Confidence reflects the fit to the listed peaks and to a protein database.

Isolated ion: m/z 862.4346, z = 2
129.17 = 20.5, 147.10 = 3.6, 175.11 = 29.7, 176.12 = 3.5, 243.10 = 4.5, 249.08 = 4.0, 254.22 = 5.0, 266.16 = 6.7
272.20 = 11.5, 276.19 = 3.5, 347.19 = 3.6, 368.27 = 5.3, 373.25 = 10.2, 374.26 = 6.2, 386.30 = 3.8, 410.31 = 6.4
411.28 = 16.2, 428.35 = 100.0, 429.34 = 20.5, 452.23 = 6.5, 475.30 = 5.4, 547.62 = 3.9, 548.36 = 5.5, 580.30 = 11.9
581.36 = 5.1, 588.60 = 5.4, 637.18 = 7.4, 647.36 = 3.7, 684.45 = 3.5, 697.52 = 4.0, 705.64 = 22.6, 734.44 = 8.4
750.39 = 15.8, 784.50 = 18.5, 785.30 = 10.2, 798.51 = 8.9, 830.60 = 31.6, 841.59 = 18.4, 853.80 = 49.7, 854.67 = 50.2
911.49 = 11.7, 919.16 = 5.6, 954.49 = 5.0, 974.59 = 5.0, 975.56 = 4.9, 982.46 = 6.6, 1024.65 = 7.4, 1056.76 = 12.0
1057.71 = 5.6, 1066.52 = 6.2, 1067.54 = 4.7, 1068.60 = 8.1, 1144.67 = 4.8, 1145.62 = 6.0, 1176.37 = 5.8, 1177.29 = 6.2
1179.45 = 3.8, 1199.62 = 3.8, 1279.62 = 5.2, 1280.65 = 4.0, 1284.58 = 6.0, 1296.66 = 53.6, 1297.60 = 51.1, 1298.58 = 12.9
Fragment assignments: [(428.35, "y3"), (1296.66, "b12"), (1297.60, "b12 M+1"), (853.80, "precursor-H2O++"), (175.11, "y1"), (705.64, "y12++"), (429.34, "y3 M+1"), (411.28, "y3-NH3"), (750.39, "b7"), (580.30, "b5"), (452.23, "b4"), (410.31, "y3-H2O"), (1279.62, "b12-NH3"), (581.36, "b5 M+1"), (974.59, "y8"), (954.49, "b9"), (1144.67, "y10"), (1067.54, "b10"), (1280.65, "b12-NH3 M+1")]
Ranked matches:
1) ANEHQGIGFLNDPRR (99%)
Chemical formula: C73H114N26O23; Theoretical neutral mass: 1722.8550 Da; Explained intensity: 52%

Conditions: Source organism: Mus musculus. Sample details: strain: TX1072 female embryonic stem cell line or derived clone; material: embryonic stem cell nuclear extract; extract: anti-FLAG immunoprecipitation, on-bead digest. Enzyme: trypsin. Run on Orbitrap Fusion, fragmented with HCD. Fragment tolerance: 0.5 m/z.